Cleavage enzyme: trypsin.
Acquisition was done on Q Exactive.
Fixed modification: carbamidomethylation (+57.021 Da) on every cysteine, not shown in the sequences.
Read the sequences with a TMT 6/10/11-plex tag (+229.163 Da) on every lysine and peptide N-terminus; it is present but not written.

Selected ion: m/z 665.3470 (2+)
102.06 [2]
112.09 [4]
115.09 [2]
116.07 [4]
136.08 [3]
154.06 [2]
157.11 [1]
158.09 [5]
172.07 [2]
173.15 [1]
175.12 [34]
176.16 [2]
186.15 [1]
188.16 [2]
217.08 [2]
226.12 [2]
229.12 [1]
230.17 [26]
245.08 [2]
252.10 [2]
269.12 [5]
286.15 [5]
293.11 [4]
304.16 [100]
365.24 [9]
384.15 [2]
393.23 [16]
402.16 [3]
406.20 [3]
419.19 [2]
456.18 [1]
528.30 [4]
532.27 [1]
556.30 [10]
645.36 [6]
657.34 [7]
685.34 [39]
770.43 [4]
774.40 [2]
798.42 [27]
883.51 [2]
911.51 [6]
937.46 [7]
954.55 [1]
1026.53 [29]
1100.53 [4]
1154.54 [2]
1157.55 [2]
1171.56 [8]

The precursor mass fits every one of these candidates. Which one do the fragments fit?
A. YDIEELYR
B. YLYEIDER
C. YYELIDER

C, YYELIDER. Matched b and y ions: 3 for A, 9 for B and 13 for C.

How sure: very high, 99%
Fragment assignments:
| m/z | ion |
|---|---|
| 102.06 | Imm-E |
| 112.09 | Imm-R-NH3 |
| 136.08 | Imm-Y |
| 157.11 | y1-H2O |
| 158.09 | y1-NH3 |
| 175.12 | y1 |
| 217.08 | int. DE-CO |
| 229.12 | int. ID |
| 230.17 | intact tag |
| 245.08 | int. DE |
| 286.15 | y2-H2O |
| 293.11 | int. YE |
| 304.16 | y2 |
| 365.24 | a1 |
| 393.23 | b1 |
| 402.16 | y3-NH3 |
| 406.20 | int. YEL |
| 419.19 | y3 |
| 528.30 | a2 |
| 532.27 | y4 |
| 556.30 | b2 |
| 645.36 | y5 |
| 657.34 | a3 |
| 685.34 | b3 |
| 770.43 | a4 |
| 774.40 | y6 |
| 798.42 | b4 |
| 883.51 | a5 |
| 911.51 | b5 |
| 937.46 | y7 |
| 1026.53 | b6 |